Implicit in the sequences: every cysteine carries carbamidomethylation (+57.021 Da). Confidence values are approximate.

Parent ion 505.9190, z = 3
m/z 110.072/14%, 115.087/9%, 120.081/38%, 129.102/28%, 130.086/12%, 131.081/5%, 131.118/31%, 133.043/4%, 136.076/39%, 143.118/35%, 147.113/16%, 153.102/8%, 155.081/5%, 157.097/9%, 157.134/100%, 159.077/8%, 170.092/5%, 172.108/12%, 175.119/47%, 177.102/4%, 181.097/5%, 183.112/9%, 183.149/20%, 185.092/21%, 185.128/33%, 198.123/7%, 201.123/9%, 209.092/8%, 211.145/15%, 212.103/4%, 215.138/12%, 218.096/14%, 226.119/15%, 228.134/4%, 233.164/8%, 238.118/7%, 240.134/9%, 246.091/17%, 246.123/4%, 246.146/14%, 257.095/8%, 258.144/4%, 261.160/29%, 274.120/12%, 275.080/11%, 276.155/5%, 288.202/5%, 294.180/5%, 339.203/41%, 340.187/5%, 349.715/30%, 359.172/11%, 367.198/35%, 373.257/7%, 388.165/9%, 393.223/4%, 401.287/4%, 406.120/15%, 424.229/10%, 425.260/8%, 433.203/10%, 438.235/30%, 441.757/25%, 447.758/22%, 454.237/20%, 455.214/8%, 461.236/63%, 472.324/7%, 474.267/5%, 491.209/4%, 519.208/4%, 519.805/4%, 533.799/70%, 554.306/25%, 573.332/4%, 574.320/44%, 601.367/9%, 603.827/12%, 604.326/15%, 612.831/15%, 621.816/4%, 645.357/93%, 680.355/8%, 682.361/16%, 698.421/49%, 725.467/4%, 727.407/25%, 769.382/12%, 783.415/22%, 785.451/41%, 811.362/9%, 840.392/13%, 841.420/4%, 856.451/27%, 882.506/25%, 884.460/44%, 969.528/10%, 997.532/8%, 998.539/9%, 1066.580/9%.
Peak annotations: 110.072 [immonium H], 133.043 [immonium C(cam)], 175.119 [y1], 246.123 [a2], 274.120 [b2], 388.165 [b3], 425.260 [y3], 491.209 [a4], 519.208 [b4], 554.306 [y4], 621.816 [y10(2+)], 682.361 [y5], 783.415 [y6], 884.460 [y7], 997.532 [y8], 998.539 [y8 iso1]
Peptide call: LCNMITTQELHR
Reliability: 0.90
Close rivals: n/a
Mods: only the fixed ones; Elemental formula: C62H106N20O20S2; Theoretical neutral mass: 1514.7334 Da; Mass error: +1.2 ppm; Share of listed intensity explained: 14%

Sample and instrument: Proteins were subjected to digestion with trypsin. Run on Q Exactive, fragmented with HCD.